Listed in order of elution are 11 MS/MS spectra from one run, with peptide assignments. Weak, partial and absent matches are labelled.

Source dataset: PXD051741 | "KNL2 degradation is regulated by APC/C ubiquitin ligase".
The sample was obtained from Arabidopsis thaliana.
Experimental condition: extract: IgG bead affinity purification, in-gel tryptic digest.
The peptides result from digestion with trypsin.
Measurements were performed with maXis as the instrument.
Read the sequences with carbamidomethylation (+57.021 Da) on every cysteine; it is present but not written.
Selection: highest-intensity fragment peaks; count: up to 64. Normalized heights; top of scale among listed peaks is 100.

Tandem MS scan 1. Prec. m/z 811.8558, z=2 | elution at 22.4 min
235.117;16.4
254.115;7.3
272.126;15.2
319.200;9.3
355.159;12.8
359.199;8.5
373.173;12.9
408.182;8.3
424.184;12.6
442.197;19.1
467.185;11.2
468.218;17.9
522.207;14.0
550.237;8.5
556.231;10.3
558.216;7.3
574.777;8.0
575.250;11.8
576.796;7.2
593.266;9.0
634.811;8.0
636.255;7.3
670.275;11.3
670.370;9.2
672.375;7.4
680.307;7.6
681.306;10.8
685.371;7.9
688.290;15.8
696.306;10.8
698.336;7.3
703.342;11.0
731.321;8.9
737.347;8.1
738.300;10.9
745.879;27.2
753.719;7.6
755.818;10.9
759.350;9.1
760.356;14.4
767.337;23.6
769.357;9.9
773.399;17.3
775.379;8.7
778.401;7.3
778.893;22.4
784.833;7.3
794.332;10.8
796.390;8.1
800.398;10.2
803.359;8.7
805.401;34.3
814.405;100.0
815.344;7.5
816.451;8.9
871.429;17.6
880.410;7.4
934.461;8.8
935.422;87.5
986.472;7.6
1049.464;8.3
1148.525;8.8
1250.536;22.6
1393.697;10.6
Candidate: [+42.0106]-ASATSNNPASSSM[+15.9949]SPR [99%]
Mass error: -2.0 ppm
Bond coverage: 8 of 15
Residues the ladder does not order: A1-A3, S5-N6, P8-A9, S12-M13, S14-R16
Ions assigned: 359.199 y3 | 593.266 y5 | 680.307 y6 | 767.337 y7 | 935.422 y9 | 468.218 y9++ | 1049.464 y10 | 1250.536 y12 | 272.126 b3 | 373.173 b4 | 688.290 b7 | 575.250 y5-H2O | 703.342 y7-CH4SO | 871.429 y9-CH4SO | 254.115 b3-H2O | 355.159 b4-H2O | 442.197 b5-H2O | 556.231 b6-H2O | 670.275 b7-H2O | 803.359 parent-NH3++

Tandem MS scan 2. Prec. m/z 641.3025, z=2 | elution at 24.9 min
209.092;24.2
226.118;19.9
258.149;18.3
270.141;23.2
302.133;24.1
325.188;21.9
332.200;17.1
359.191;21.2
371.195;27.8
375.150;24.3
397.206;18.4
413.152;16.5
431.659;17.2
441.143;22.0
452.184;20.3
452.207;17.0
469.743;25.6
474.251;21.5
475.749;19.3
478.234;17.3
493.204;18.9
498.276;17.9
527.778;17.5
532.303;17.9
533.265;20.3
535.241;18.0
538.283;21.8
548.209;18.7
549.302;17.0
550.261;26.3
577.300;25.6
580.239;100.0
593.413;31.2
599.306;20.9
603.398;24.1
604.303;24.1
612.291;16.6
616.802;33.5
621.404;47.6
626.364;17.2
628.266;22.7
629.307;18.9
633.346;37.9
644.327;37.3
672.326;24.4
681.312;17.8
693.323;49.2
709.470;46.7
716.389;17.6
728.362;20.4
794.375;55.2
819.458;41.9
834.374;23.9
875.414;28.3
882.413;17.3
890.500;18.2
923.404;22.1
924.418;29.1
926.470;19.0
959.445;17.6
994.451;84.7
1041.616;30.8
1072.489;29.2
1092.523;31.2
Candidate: TSVAETISGCEK [99%]
Mass error: -1.1 ppm
Bond coverage: 6 of 11
Organism: Arabidopsis thaliana
Residues the ladder does not order: T1-V3, G9-K12
Ions assigned: 493.204 y4 | 580.239 y5 | 693.323 y6 | 794.375 y7 | 923.404 y8 | 994.451 y9 | 359.191 b4 | 258.149 y2-H2O | 270.141 b3-H2O | 302.133 internal AET

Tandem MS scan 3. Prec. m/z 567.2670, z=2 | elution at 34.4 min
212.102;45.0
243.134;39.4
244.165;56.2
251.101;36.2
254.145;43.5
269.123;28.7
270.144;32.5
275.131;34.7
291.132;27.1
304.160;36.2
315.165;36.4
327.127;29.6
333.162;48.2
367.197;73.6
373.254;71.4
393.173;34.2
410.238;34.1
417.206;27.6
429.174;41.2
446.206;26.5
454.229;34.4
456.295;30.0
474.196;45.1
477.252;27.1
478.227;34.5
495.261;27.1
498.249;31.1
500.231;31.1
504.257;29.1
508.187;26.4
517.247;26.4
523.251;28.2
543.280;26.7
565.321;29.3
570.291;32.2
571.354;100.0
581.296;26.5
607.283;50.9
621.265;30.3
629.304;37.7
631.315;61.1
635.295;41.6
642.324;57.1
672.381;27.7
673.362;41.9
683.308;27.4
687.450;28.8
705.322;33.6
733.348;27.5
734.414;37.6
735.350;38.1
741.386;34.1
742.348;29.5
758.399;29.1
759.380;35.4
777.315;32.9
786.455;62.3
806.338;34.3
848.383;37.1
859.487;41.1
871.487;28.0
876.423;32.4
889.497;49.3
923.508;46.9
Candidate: QESFFQGYK [99%]
Mass error: +0.5 ppm
Bond coverage: 4 of 8
Residues the ladder does not order: Q1-E2, S3-F4, G7-K9
Ions assigned: 367.197 y3 | 495.261 y4 | 642.324 y5 | 876.423 y7 | 478.227 y4-NH3 | 327.127 b3-H2O | 474.196 b4-H2O | 621.265 b5-H2O | 806.338 b7-H2O

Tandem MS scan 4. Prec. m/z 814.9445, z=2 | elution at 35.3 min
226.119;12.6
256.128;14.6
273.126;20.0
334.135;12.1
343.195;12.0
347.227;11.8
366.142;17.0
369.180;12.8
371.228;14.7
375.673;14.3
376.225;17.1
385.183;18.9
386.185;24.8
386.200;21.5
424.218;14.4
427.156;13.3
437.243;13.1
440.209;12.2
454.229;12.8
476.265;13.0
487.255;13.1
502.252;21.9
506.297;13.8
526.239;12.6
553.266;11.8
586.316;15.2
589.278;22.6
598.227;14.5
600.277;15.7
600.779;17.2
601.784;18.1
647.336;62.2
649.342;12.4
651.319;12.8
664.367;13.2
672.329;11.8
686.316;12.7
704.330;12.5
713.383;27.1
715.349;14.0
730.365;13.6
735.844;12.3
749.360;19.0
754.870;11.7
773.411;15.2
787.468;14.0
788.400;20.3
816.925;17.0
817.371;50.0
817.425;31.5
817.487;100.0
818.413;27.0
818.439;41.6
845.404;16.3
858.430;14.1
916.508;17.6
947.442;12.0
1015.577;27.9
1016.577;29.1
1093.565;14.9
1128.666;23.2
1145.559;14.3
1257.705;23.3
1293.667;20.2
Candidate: DKQEIVEAQLQLSK [90%]
Mass error: -2.2 ppm
Bond coverage: 6 of 13
Residues the ladder does not order: D1-Q3, A8-Q11, L12-K14
Ions assigned: 347.227 y3 | 787.468 y7 | 916.508 y8 | 1015.577 y9 | 1128.666 y10 | 1257.705 y11 | 713.383 b6 | 226.119 b2-H2O | 1016.577 y9 M+1

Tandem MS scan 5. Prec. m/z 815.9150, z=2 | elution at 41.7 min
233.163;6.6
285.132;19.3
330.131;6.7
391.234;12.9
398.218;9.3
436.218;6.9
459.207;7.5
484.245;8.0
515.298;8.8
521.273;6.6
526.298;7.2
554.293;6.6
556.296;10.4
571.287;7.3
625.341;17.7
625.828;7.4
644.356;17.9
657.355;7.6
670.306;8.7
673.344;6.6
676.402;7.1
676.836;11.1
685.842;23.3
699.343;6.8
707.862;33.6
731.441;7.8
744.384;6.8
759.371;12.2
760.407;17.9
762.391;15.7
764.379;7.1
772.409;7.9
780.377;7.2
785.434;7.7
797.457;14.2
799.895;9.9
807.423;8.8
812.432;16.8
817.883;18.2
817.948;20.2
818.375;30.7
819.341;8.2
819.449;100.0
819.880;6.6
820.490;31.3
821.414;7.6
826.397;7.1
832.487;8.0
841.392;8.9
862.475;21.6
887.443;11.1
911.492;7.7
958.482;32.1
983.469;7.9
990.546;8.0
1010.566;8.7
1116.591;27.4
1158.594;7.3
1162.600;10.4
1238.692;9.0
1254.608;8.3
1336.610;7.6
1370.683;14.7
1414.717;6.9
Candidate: IFPDTVANEPLEASK [90%]
Mass error: -5.9 ppm
Bond coverage: 6 of 14
Residues the ladder does not order: P3-D4, T5-V6, N8-E9, P10-K15
Ions assigned: 644.356 y6 | 887.443 y8 | 958.482 y9 | 1158.594 y11 | 1370.683 y13 | 685.842 y13++ | 759.371 y14++ | 673.344 b6 | 744.384 b7 | 571.287 y11-NH3++ | 676.836 y13-H2O++ | 841.392 b8-NH3 | 233.163 a2

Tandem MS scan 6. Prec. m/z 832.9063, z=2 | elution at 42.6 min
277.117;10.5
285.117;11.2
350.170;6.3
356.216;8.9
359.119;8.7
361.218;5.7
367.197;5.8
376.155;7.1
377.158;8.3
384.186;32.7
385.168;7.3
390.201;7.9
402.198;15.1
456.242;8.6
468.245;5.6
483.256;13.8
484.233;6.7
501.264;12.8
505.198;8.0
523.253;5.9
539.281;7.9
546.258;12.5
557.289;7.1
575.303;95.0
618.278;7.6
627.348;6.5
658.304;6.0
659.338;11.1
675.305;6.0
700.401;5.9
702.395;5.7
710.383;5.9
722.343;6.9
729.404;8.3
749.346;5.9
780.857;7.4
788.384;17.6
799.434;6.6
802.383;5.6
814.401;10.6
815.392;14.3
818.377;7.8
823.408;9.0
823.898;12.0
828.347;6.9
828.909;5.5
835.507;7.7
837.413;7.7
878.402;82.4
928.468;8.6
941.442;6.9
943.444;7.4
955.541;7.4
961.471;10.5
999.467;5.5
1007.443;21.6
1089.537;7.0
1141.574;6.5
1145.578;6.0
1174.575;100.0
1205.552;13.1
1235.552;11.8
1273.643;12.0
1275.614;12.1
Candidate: EFLWQEGHTAFATK [75%]; AILMDLEPGTM[+15.9949]DSVR picked at isotope +1 [10%]
Another sequence also explains some of the peaks.
Ions assigned (first sequence): 961.471 y9 | 1089.537 y10 | 1275.614 y11 | 277.117 b2 | 390.201 b3 | 823.898 parent-H2O++

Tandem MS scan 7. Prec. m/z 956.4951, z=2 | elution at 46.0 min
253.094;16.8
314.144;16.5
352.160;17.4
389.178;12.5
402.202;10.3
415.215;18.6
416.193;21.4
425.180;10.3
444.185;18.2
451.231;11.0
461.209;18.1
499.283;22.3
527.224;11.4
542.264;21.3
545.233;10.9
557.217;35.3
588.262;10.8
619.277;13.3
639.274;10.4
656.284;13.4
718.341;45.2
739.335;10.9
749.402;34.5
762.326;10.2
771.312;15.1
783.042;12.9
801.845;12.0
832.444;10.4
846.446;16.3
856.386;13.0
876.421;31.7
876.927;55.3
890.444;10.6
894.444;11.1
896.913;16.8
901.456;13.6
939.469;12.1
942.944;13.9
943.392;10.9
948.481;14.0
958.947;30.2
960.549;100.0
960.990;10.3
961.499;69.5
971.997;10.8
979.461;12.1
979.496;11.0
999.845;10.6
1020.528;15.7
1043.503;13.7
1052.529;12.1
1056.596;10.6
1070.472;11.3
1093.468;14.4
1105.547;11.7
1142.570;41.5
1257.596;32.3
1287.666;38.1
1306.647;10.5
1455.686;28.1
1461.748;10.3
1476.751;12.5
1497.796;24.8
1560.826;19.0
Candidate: DHVVFEENPGLVTITGGK [60%]
Ions assigned: 1056.596 y11 | 1461.748 y14 | 1560.826 y15 | 253.094 b2 | 352.160 b3 | 451.231 b4 | 856.386 b7

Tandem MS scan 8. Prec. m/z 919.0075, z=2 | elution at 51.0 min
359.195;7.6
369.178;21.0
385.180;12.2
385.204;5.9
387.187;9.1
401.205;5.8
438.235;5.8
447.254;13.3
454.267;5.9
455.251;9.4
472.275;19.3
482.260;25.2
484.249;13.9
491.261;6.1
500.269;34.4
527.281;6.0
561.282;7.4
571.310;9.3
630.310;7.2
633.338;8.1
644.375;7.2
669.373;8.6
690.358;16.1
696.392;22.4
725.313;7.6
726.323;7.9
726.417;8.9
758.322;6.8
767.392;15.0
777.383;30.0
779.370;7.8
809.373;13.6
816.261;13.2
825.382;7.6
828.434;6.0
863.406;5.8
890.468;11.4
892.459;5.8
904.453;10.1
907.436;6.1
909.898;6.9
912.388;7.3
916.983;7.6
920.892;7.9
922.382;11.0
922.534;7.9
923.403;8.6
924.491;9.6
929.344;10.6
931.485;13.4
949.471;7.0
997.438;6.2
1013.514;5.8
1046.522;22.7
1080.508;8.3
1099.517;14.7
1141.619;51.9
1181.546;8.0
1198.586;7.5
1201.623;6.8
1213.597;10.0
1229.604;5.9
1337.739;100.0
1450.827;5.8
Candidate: EGTVLPVPISAEPVSSVR [90%]
Mass error: +0.6 ppm
Bond coverage: 5 of 17
Residues the ladder does not order: E1-V4, P6-V7, P8-I9, S10-E12, P13-R18
Ions assigned: 644.375 y6 | 931.485 y9 | 1141.619 y11 | 571.310 y11++ | 1337.739 y13 | 669.373 y13++ | 1450.827 y14 | 387.187 b4 | 500.269 b5 | 696.392 b7 | 369.178 b4-H2O | 482.260 b5-H2O | 359.195 a4 | 472.275 a5 | 401.205 internal ISAE

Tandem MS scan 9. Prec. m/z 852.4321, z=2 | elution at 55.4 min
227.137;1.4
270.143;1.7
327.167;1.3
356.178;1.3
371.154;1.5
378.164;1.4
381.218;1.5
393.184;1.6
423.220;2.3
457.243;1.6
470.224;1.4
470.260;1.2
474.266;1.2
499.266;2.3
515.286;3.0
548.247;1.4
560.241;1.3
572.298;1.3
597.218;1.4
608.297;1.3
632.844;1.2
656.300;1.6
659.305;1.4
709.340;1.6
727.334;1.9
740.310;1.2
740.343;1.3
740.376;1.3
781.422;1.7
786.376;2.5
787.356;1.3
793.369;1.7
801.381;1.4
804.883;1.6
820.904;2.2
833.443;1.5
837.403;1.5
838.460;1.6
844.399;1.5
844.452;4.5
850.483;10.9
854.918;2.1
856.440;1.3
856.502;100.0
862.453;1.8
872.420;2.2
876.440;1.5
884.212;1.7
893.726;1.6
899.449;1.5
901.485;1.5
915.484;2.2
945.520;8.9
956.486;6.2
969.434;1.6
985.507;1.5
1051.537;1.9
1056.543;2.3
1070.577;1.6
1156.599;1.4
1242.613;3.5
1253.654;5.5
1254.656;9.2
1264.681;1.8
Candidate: LSSYPSLGLGNSFSFK [90%]
Mass error: -4.1 ppm
Bond coverage: 6 of 15
Organism: Arabidopsis thaliana
Residues the ladder does not order: L1-Y4, S6-L7, G10-F13, S14-K16
Ions assigned: 381.218 y3 | 786.376 y7 | 899.449 y8 | 956.486 y9 | 1156.599 y11 | 1253.654 y12 | 470.224 y9-NH3++ | 270.143 b3-H2O

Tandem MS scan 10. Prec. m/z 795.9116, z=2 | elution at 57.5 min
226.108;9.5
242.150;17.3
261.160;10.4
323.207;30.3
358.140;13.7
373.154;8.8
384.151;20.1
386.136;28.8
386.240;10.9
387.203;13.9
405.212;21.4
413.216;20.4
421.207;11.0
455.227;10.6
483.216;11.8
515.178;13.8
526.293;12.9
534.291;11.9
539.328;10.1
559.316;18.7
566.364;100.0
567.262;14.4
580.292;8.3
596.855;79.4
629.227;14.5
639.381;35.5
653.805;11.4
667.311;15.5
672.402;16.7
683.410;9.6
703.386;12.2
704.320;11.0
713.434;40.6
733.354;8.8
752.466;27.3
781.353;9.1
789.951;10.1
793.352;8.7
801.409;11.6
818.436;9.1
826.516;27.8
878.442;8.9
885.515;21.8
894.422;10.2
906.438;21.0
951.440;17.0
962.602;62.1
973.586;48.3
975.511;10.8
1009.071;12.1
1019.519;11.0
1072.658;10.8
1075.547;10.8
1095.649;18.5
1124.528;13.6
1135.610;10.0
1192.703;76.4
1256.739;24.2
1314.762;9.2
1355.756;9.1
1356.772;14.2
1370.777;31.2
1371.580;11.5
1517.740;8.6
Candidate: SGGYMPSLLLDPNVK [90%]
Mass error: -2.3 ppm
Bond coverage: 4 of 14
Residues the ladder does not order: S1-M5, P6-L8, D11-K15
Ions assigned: 1095.649 y10 | 793.352 b8 | 906.438 b9 | 1019.519 b10 | 539.328 y10-H2O++ | 878.442 a9

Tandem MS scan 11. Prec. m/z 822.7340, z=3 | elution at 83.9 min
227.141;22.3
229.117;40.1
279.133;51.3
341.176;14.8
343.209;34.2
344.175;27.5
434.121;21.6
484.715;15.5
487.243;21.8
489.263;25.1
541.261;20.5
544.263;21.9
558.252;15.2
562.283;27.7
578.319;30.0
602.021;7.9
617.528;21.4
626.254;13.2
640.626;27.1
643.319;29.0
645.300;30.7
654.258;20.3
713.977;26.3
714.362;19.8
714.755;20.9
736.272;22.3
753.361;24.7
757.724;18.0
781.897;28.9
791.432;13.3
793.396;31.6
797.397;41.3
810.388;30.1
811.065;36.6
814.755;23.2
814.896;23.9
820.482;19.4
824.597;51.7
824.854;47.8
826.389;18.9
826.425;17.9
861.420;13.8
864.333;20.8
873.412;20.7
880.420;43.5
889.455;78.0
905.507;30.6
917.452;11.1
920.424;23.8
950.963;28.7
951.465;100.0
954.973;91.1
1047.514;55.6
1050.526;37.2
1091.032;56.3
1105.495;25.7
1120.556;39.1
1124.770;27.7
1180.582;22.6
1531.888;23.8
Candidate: IDGSGQMAITVDVEVASDTPHPAR [90%]
Mass error: -2.2 ppm
Bond coverage: 11 of 23
Organism: Escherichia coli
Residues the ladder does not order: I1-D2, G5-Q6, A8-I9, T10-E14, D18-H21, P22-R24
Ions assigned: 343.209 y3 | 793.396 y7 | 880.420 y8 | 951.465 y9 | 1050.526 y10 | 797.397 y15++ | 889.455 y17++ | 954.973 y18++ | 1047.514 y20++ | 1091.032 y21++ | 229.117 b2 | 558.252 b6 | 873.412 b9